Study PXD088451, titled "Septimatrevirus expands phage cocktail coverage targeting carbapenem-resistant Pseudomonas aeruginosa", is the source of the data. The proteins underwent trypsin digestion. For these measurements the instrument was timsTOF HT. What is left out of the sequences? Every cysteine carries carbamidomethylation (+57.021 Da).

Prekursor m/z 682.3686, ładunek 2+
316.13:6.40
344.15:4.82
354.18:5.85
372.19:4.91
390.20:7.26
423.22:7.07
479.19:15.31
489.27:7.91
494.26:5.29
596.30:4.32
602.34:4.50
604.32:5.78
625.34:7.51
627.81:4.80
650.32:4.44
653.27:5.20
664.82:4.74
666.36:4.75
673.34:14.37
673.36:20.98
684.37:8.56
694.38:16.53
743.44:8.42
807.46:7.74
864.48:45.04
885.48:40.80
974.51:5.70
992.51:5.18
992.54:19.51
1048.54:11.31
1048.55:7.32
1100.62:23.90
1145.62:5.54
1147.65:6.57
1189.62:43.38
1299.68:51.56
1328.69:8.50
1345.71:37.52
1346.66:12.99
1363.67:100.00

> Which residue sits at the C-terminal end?
K, that is, lysine.

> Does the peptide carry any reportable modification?
None.

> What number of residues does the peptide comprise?
The peptide has 13 residues.

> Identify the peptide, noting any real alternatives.
GVNTQGLVTAFEK (99%)

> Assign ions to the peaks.
  423.22 y3
  494.26 y4
  694.38 y6
  807.46 y7
  864.48 y8
  992.54 y9
  604.32 y11(2+)
  372.19 b4
  1189.62 y11-H2O
  354.18 b4-H2O
  673.36 parent-H2O(2+)
  344.15 internal-NTQ
Apparently also in the isolation window: M[Oxidation]PAYPWLVENK (2+, m/z 682.35): b3 316.13, b4 479.19, y4 489.27, y7 885.48, y8 1048.55